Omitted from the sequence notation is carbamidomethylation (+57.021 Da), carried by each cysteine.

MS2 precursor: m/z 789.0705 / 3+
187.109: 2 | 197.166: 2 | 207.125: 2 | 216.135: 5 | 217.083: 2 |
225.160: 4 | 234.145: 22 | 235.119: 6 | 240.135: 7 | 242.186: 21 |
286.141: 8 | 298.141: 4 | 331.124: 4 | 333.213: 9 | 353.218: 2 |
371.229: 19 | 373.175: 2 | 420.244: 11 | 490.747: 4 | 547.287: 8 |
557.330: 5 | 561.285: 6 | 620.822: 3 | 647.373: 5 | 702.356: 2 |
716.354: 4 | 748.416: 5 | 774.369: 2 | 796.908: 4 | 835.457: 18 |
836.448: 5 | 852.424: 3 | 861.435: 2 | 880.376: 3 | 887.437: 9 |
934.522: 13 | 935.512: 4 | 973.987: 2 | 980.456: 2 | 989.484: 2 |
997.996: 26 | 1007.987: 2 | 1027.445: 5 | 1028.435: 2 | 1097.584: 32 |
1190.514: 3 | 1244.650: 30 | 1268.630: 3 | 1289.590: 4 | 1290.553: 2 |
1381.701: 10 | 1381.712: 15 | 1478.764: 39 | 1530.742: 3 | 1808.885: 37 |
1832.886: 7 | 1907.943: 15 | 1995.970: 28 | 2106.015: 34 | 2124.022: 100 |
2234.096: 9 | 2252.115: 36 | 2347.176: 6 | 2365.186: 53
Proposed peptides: {"LKESVSENPHFYVSTNLSVSK": "99%"}
Modifications: none
Theoretical neutral mass: 2364.1961 Da
Mass error: -2.7 ppm
Backbone bonds with an ion: 19 of 20
Source protein: Acetyltransferase component of pyruvate dehydrogenase complex (SMACR_09047, A0A8S8ZK53)
Residues: 245-265
Peak annotations: 234.145 -> y2 | 333.213 -> y3 | 420.244 -> y4 | 647.373 -> y6 | 748.416 -> y7 | 835.457 -> y8 | 934.522 -> y9 | 1097.584 -> y10 | 1244.650 -> y11 | 1381.712 -> y12 | 1478.764 -> y13 | 796.908 -> y14^2 | 861.435 -> y15^2 | 1808.885 -> y16 | 1907.943 -> y17 | 997.996 -> y18^2 | 2124.022 -> y19 | 2252.115 -> y20 | 242.186 -> b2 | 371.229 -> b3 | 557.330 -> b5 | 887.437 -> b8 | 561.285 -> b10^2 | 1268.630 -> b11 | 716.354 -> b12^2 | 1530.742 -> b13 | 1832.886 -> b16 | 216.135 -> y2-H2O | 852.424 -> y15-H2O^2 | 989.484 -> y18-NH3^2 | 2106.015 -> y19-H2O | 2234.096 -> y20-H2O | 225.160 -> b2-NH3 | 353.218 -> b3-H2O | 1007.987 -> b18-H2O^2 | 187.109 -> SV internal | 207.125 -> PH-CO internal | 217.083 -> ES internal | 235.119 -> PH internal | 331.124 -> SEN internal

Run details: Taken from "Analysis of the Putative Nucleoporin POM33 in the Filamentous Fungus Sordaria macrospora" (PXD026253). The sample comes from Sordaria macrospora. Sample conditions: material: mycelium; medium: biomalt maize medium (BMM), liquid; time: 3 days growth; extract: anti-TagRFP-T pulldown, in-gel tryptic digest. The proteins underwent trypsin digestion. Source instrument: Q Exactive HF. The peak lists were processed by MaxQuant, which moves fragments of known charge to their 1+ m/z.